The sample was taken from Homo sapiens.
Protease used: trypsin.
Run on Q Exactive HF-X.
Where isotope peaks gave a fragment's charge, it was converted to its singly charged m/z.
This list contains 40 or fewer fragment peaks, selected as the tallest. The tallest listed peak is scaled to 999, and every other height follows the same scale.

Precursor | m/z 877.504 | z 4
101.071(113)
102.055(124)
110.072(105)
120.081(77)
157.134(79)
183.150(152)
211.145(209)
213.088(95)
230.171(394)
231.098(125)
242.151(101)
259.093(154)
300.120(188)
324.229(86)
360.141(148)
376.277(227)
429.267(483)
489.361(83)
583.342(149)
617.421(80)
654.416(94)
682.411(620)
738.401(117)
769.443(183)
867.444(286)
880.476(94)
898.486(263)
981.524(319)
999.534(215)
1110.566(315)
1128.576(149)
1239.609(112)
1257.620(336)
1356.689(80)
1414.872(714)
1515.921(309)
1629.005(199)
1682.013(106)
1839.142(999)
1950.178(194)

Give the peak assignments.
mz,ion
376.277,y1
489.361,y2
617.421,y3
1414.872,y8
1515.921,y9
1629.005,y10
1839.142,y12
429.267,b2
583.342,b4
682.411,b5
769.443,b6
898.486,b7
999.534,b8
1128.576,b9
1257.620,b10
1356.689,b11
1950.178,y13-NH3
880.476,b7-H2O
981.524,b8-H2O
1110.566,b9-H2O
1239.609,b10-H2O
654.416,a5
183.150,internal PL-CO
211.145,internal PL
213.088,internal ET-H2O
231.098,internal ET
242.151,internal LQ
259.093,internal EE
324.229,internal PLL
360.141,internal ETE
101.071,immonium Q
102.055,immonium E
230.171,tag ion

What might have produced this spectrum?
(+229.16)-AQPGVSETEEVALQPLLTPK(+229.16)DEVQLK(+229.16) - high, 99%

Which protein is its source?
Palmitoyltransferase ZDHHC5 (ZDHHC5, Q9C0B5), residues 642 to 667.

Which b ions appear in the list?
b2, b4, b5, b6, b7, b8, b9, b10 and b11.